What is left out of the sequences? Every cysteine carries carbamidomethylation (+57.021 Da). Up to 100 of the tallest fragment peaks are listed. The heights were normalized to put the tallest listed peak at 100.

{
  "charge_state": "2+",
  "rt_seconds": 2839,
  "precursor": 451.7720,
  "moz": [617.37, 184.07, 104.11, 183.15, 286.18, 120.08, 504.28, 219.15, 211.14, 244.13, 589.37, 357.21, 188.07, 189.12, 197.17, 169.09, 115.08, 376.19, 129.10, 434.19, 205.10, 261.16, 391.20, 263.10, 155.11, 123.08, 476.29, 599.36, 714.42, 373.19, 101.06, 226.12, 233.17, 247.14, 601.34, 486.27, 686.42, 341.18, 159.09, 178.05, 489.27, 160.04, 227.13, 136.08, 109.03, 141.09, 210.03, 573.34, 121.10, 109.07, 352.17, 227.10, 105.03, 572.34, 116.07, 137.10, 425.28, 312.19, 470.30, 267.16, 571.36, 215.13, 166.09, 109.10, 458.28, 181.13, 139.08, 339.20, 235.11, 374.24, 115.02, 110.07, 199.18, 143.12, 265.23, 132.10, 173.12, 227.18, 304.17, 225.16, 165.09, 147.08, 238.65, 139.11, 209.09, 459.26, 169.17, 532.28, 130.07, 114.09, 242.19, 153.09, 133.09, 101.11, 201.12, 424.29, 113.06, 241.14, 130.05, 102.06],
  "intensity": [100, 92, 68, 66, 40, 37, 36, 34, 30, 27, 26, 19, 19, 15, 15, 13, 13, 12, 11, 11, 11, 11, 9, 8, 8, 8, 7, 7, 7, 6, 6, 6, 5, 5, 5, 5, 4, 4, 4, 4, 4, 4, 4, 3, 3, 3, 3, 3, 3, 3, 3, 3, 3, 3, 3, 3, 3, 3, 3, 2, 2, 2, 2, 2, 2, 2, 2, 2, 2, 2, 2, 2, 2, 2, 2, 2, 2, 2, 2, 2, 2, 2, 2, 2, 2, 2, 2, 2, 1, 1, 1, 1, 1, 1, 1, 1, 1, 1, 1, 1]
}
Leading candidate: KDFLIPIG - confident
Modifications: none | Molecular formula: C44H71N9O11 | Calculated monoisotopic mass: 901.5273 Da | Error: +2.4 ppm | Explained intensity: 37% | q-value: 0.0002 | Neutral mass: 901.529 Da | Residues the ladder does not order: K1-D2, I7-G8
Interpreted peaks: 101.11 -> a1; 120.08 -> imm. F; 189.12 -> y2; 226.12 -> b2-H2O; 227.10 -> b2-NH3; 244.13 -> b2; 286.18 -> y3; 373.19 -> b3-H2O; 374.24 -> internal FLI; 376.19 -> internal DFL; 391.20 -> b3; 476.29 -> a4; 486.27 -> b4-H2O; 489.27 -> internal DFLI; 504.28 -> b4; 589.37 -> a5; 599.36 -> b5-H2O; 617.37 -> b5; 686.42 -> a6; 714.42 -> b6

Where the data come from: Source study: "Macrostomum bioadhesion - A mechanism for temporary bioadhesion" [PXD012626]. The sample derives from Macrostomum lignano. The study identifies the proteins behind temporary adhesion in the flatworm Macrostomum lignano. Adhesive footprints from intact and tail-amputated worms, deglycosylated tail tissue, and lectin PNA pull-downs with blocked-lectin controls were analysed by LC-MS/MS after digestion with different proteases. The sample: strain: DV1; material: tail tissue; extract: deglycosylated. enzyme=Lys-N. Spectra were acquired by HCD fragmentation; the instrument was Q Exactive.